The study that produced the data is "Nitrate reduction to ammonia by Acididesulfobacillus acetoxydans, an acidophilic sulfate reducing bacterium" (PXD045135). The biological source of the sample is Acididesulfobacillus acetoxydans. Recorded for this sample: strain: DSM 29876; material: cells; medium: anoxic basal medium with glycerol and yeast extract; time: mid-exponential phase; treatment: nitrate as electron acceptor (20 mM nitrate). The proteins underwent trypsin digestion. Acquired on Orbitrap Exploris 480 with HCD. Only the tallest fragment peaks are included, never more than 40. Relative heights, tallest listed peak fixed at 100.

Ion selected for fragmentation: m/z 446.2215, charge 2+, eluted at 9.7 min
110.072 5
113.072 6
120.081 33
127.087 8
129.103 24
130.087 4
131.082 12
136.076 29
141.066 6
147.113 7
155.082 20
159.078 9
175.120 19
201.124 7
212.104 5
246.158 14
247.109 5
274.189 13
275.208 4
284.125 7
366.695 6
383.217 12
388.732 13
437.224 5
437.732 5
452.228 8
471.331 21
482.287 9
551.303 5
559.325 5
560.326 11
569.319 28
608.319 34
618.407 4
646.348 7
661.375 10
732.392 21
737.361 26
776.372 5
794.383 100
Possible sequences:
* PGEGVNYR: 0.99
Modifications: none
Molecular formula: C38H58N12O13
Theoretical neutral mass: 890.4246 Da
Precursor error: +4.3 ppm
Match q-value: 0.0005
Termini: one end was not made by the enzyme
Peak assignments:
175.120 y1+ +R
452.228 y3+ +NY
608.319 y5+ +GV
737.361 y6+ +E
794.383 y7+ +G
155.082 b2+ +PG
284.125 b3+ +E
776.372 y7-H2O+
127.087 a2+
136.076 imm Y